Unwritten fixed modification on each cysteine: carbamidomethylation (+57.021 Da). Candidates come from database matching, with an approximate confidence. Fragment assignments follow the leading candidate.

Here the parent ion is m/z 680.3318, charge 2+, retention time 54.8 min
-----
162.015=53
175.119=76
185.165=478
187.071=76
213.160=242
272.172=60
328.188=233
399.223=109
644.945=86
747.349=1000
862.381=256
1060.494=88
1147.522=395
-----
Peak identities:
m/z 175.119: y1
m/z 747.349: y6
m/z 862.381: y7
m/z 1147.522: y10
m/z 213.160: b2
m/z 328.188: b3
m/z 399.223: b4
m/z 185.165: a2
m/z 187.071: DA internal
Likeliest peptide: IVDAVDPQEMSR
Reliability: near certain, 99%
Formula: C56H94N16O21S
Precursor error: -0.7 ppm
Cleavages seen: 6 of 11
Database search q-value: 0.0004
Residues the ladder does not order: I1-V2, P7-S11

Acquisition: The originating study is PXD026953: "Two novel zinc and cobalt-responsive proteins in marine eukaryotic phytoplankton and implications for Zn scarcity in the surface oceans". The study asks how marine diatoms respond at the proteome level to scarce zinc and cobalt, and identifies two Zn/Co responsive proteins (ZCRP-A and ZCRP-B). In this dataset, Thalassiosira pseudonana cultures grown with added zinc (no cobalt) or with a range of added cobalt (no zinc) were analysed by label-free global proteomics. Protein cleavage by trypsin. Measured on Q Exactive.